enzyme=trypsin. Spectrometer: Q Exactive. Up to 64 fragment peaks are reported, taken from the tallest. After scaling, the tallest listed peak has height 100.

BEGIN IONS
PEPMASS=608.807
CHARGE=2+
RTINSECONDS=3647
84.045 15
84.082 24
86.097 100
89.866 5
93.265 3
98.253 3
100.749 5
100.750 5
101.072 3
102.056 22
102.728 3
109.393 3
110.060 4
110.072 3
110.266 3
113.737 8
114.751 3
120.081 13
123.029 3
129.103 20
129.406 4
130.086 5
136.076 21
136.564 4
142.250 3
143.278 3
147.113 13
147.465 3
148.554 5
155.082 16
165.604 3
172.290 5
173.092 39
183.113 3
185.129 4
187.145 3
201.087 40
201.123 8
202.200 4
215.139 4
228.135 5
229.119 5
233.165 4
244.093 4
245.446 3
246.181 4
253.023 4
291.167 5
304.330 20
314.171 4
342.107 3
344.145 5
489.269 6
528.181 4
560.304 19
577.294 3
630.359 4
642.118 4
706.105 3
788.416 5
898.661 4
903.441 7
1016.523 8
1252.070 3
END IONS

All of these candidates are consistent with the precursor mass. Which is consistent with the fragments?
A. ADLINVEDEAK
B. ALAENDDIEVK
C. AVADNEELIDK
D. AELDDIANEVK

The answer is AELDDIANEVK, option D.

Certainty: 99%
Fragment assignments:
147.113: y1
246.181: y2
489.269: y4
560.304: y5
788.416: y7
903.441: y8
1016.523: y9
201.087: b2
314.171: b3
129.103: y1-H2O
130.086: y1-NH3
173.092: a2
185.129: int. IA
201.123: int. LD-CO
229.119: int. LD
244.093: int. NE
344.145: int. LDD
84.045: immonium E-H2O
84.082: immonium K-NH3
86.097: immonium L/I
102.056: immonium E